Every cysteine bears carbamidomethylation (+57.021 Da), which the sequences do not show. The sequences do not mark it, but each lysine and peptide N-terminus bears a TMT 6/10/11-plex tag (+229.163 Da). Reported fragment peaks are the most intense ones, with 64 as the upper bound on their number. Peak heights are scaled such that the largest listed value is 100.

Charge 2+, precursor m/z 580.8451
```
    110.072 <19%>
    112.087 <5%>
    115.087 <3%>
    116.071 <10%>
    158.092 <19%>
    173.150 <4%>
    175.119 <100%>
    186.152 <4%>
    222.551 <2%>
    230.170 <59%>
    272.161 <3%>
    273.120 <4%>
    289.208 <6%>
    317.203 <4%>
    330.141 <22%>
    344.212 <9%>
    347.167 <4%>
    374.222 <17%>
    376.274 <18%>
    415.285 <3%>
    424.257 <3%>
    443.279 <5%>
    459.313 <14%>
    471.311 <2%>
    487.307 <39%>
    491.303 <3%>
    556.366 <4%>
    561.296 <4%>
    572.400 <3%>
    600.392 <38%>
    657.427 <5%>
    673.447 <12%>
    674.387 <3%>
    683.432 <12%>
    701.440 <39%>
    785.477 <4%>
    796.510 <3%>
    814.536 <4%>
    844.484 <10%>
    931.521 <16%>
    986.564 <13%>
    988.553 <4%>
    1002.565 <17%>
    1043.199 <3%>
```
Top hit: SGLLTIGDR, 0.99
PTMs: only the fixed ones
Formula: C47[13C]4H90N13[15N]O16
Mass error: -0.6 ppm
Bonds covered: 7 of 8
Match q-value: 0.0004
From protein: ATP-citrate synthase (ACLY, P53396)
Residues: 926-934
Measured neutral mass: 1159.676 Da
Termini: one end was not made by the enzyme
Fragment assignments: 175.119 y1, 347.167 y3, 561.296 y5, 674.387 y6, 844.484 y8, 317.203 b1, 374.222 b2, 487.307 b3, 600.392 b4, 701.440 b5, 814.536 b6, 986.564 b8, 158.092 y1-NH3, 273.120 y2-NH3, 330.141 y3-NH3, 683.432 b5-H2O, 796.510 b6-H2O, 289.208 a1, 459.313 a3, 572.400 a4, 673.447 a5, 272.161 TIG internal, 112.087 R-NH3 immonium, 230.170 whole tag

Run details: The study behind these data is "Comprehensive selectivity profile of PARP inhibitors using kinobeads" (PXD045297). The sample under study is from Homo sapiens. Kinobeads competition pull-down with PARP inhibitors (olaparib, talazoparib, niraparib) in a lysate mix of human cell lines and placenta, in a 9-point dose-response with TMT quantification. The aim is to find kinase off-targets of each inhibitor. Sample conditions: material: lysate mix of HEK293, K-562, HepG2 cells and placenta; method: kinobeads pull-down, TMT labelled. Proteins were digested with trypsin.